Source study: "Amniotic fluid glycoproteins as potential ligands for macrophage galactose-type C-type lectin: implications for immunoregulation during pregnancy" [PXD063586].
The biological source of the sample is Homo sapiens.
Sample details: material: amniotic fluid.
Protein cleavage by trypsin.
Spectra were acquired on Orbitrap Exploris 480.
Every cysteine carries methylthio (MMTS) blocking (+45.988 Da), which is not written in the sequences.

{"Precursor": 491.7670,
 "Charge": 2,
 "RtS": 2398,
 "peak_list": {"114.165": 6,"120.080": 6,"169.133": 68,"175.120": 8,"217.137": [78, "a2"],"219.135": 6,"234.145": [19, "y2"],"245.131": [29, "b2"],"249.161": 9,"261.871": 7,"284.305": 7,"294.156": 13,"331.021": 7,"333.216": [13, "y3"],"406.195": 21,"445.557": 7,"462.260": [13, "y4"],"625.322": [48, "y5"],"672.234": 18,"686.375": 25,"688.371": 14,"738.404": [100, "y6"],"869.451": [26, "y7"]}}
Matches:
* LMIYEVSK [high, 99%]
Modified residues: none | Chemical formula: C45H75N9O13S | Matched intensity: 59% | Bond coverage: 6 of 7 | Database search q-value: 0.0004 | Protein: Immunoglobulin lambda variable 2-8 (IGLV2-8, P01709) | Taxon: Homo sapiens | Measured neutral mass: 981.519 Da | Order not shown by the fragments: S7-K8